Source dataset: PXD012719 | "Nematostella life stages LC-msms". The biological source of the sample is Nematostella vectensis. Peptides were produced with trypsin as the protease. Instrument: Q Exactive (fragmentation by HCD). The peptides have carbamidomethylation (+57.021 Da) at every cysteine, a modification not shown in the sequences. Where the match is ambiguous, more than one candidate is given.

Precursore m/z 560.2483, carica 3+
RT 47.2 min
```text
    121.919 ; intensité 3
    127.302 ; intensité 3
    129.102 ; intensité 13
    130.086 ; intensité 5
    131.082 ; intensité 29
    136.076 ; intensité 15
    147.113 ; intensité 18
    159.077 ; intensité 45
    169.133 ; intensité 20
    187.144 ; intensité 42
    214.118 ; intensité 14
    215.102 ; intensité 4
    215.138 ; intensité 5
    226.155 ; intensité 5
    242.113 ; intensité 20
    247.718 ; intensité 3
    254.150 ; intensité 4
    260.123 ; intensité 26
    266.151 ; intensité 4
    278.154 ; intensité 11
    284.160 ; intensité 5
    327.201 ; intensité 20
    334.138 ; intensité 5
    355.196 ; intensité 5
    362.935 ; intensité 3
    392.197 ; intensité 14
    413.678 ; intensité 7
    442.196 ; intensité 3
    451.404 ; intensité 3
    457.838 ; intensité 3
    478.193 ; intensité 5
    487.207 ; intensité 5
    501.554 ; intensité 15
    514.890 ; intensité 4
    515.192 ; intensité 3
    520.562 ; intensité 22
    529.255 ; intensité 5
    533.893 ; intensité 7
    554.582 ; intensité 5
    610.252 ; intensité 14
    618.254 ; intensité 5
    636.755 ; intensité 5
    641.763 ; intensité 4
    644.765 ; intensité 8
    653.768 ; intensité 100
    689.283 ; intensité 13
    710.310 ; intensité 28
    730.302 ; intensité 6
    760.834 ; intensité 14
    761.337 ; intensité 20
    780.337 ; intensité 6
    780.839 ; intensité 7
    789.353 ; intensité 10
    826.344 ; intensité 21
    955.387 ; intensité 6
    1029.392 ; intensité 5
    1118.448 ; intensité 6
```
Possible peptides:
1) TGTISTYEHCHNMK, 0.99
Modified residues: only the fixed ones
Calculated monoisotopic mass: 1677.7239 Da
Error: -0.5 ppm
Share of listed intensity explained: 74%
Bond coverage: 13 of 13
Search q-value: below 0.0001
Protein match: Tr-type G domain-containing protein (NEMVEDRAFT_v1g162182, A7RSB9)
Position in protein: 454-467
Neutral mass: 1677.723 Da
Matched peaks:
147.113 → y1
278.154 → y2
392.197 → y3
529.255 → y4
689.283 → y5
826.344 → y6
413.678 → y6²⁺
955.387 → y7
478.193 → y7²⁺
1118.448 → y8
610.252 → y9²⁺
653.768 → y10²⁺
710.310 → y11²⁺
760.834 → y12²⁺
789.353 → y13²⁺
159.077 → b2
260.123 → b3
129.102 → y1-H2O
130.086 → y1-NH3
644.765 → y10-H2O²⁺
780.337 → y13-H2O²⁺
780.839 → y13-NH3²⁺
242.113 → b3-H2O
355.196 → b4-H2O
131.082 → a2
187.144 → internal TI-CO
215.138 → internal TI
136.076 → imm. Y
761.337 → y12²⁺ 13C